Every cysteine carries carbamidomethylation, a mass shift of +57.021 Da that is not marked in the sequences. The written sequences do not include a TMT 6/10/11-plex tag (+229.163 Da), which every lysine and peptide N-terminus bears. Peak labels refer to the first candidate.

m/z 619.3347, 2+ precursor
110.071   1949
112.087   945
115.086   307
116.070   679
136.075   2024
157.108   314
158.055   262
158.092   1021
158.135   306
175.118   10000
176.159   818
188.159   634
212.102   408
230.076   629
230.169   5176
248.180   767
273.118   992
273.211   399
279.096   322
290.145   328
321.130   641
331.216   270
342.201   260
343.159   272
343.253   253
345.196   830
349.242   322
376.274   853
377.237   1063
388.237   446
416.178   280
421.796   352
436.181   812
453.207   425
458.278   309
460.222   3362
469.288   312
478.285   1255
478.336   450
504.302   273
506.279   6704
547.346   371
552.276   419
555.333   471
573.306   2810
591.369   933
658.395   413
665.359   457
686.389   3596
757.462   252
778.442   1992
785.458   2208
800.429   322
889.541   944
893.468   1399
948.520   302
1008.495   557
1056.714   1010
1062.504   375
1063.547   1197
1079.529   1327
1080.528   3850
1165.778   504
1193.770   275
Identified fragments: 175.118: y1+ | 290.145: y2+ | 453.207: y3+ | 552.276: y4+ | 665.359: y5+ | 778.442: y6+ | 893.468: y7+ | 345.196: b1+ | 460.222: b2+ | 573.306: b3+ | 686.389: b4+ | 785.458: b5+ | 948.520: b6+ | 1063.547: b7+ | 157.108: y1-H2O+ | 158.092: y1-NH3+ | 273.118: y2-NH3+ | 436.181: y3-NH3+ | 658.395: a4+ | 757.462: a5+ | 279.096: int. YD | 342.201: int. DII | 112.087: Imm-R-NH3 | 136.075: Imm-Y | 230.169: whole tag
ID: DDIIVYDR
Conf.: 0.99
Modifications: only the fixed ones
Theoretical neutral mass: 1236.6553 Da
Mass error: -0.4 ppm
Bonds covered: 7 of 7
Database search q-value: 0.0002
From protein: Selenoprotein P N-terminal domain-containing protein (NEMVEDRAFT_v1g240662, A7RTX8)
Residues: 134-141
Taxon: Nematostella vectensis
Measured neutral mass: 1236.655 Da

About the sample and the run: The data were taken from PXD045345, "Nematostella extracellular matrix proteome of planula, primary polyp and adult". The sample is from Nematostella vectensis. Recorded for this sample: material: decellularized mesoglea (extracellular matrix). Protein cleavage by trypsin. Which instrument? Q Exactive.